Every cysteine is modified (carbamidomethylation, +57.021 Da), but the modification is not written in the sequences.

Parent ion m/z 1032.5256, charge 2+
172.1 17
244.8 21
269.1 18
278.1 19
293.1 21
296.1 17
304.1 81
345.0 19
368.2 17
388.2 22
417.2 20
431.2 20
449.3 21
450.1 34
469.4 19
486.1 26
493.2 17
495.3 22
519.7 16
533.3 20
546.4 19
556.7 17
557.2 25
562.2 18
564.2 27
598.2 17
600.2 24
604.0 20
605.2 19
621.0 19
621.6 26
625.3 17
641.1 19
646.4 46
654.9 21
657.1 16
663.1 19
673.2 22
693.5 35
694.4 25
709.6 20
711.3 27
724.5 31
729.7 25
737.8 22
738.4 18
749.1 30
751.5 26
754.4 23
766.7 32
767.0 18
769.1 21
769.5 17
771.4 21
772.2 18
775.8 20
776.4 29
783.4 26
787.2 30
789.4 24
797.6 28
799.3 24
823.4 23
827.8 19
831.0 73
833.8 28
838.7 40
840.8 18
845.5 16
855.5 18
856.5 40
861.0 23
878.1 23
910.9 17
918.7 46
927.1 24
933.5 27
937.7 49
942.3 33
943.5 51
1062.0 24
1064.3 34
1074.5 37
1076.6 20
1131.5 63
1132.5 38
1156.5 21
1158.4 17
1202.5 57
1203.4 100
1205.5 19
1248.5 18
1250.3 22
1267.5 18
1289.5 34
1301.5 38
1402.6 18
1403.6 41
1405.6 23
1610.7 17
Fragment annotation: 304.1 is y2, 799.3 is y7, 856.5 is y8, 943.5 is y9, 1074.5 is y10, 1131.5 is y11, 1202.5 is y12, 1301.5 is y13, 1402.6 is y14, 933.5 is b9, 845.5 is b8-NH3, 1248.5 is b13-NH3, 1405.6 is a15, 1132.5 is y11+i
Sequences that fit:
1. VSYQALTVAGMSGAPVIDER (fairly high, 90%)
Theoretical neutral mass: 2063.0357 Da
Explained intensity: 20%
Cleavages seen: 9 of 19
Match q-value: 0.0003
Protein: GUN4-like (Tery_0174, Q11A08)
Residues: 162-181

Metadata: The sample comes from Trichodesmium erythraeum IMS101. Proteins were subjected to digestion with trypsin. The experiment used Orbitrap Fusion as its mass spectrometer. Fragment tolerance: 0.5 m/z.